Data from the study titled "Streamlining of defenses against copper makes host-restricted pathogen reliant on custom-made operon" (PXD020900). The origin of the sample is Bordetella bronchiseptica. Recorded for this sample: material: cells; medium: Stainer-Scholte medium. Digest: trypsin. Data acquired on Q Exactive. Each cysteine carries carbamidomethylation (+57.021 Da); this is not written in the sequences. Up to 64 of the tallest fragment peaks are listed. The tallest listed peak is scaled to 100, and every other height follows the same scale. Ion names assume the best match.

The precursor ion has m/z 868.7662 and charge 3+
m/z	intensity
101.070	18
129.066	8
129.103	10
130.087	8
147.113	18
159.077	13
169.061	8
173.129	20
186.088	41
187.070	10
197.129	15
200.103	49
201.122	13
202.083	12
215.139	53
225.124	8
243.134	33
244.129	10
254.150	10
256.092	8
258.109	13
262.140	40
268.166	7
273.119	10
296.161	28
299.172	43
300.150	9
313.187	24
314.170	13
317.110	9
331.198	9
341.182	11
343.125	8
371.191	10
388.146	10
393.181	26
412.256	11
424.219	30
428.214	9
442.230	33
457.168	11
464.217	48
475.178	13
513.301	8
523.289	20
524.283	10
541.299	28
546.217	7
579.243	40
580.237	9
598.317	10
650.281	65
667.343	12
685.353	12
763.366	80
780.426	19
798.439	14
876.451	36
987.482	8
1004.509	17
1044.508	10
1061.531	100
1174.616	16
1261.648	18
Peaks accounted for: y1 +K at 147.11; y2 +D at 262.14; y3 +M at 393.18; y4 +A at 464.22; y5 +D at 579.24; y6 +A at 650.28; y7 +I at 763.37; y8 +I at 876.45; y9 +Q at 1004.51; y10 +G at 1061.53; y11 +I at 1174.62; y12 +S at 1261.65; b2 +EI at 243.13; b3 +A at 314.17; b4 +Q at 442.23; b5 +V at 541.30; b6 +G at 598.32; b7 +S at 685.35; b8 +I at 798.44; y1-H2O at 129.10; y1-NH3 at 130.09; y2-H2O at 244.13; y9-NH3 at 987.48; y10-NH3 at 1044.51; b2-H2O at 225.12; b3-H2O at 296.16; b4-H2O at 424.22; b5-H2O at 523.29; b7-H2O at 667.34; b8-H2O at 780.43; a2 at 215.14; a5 at 513.30; int. SA at 159.08; int. SI-CO at 173.13; int. AN at 186.09; int. DA at 187.07; int. AQ at 200.10; int. SI at 201.12; int. NS at 202.08; int. ADA at 258.11; int. SAN at 273.12; int. AQV at 299.17; int. IAQ at 313.19; int. NSD at 317.11; int. IADA at 371.19; int. ANSD at 388.15; int. IAQV at 412.26; immonium Q at 101.07
Best match: EIAQVGSISANSDASIGQIIADAMDK - almost certain
Mass error: +0.7 ppm
Protein's organism: Bordetella bronchiseptica
Observed mass: 2603.277 Da
Residues the ladder does not order: E1-I2, S9-A14